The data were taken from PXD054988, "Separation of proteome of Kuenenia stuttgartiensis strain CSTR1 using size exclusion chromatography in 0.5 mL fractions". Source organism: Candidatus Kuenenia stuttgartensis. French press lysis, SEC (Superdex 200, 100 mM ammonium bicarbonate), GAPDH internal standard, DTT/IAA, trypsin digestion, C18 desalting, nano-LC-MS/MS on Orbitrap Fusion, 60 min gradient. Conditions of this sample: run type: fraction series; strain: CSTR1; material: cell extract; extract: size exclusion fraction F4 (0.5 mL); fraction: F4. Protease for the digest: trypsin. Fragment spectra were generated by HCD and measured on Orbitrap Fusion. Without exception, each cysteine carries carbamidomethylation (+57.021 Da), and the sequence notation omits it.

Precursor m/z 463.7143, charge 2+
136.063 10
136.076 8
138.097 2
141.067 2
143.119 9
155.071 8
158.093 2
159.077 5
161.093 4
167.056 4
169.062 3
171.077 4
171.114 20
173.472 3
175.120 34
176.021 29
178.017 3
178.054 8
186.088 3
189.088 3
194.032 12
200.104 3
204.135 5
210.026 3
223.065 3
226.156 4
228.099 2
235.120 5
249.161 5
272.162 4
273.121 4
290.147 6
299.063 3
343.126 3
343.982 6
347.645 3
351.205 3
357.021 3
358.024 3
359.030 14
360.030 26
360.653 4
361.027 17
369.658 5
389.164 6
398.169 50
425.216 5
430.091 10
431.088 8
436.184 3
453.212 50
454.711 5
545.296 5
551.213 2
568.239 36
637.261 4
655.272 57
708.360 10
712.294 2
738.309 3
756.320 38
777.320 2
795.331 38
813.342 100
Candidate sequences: {"LGTSDYDR": "very strong"}
Mods: none | Molecular formula: C38H59N11O16 | Explained intensity: 67% | Bond coverage: 7 of 7
Annotation:
| m/z | ion |
|---|---|
| 175.120 | y1 |
| 290.147 | y2 |
| 453.212 | y3 |
| 568.239 | y4 |
| 655.272 | y5 |
| 756.320 | y6 |
| 813.342 | y7 |
| 171.114 | b2 |
| 272.162 | b3 |
| 158.093 | y1-NH3 |
| 273.121 | y2-NH3 |
| 436.184 | y3-NH3 |
| 551.213 | y4-NH3 |
| 637.261 | y5-H2O |
| 738.309 | y6-H2O |
| 369.658 | y6-H2O++ |
| 795.331 | y7-H2O |
| 398.169 | y7-H2O++ |
| 143.119 | a2 |
| 454.711 | precursor-H2O++ |
| 141.067 | int. GT-H2O |
| 159.077 | int. GT |
| 161.093 | int. TS-CO |
| 171.077 | int. TS-H2O |
| 189.088 | int. TS |
| 136.076 | imm. Y |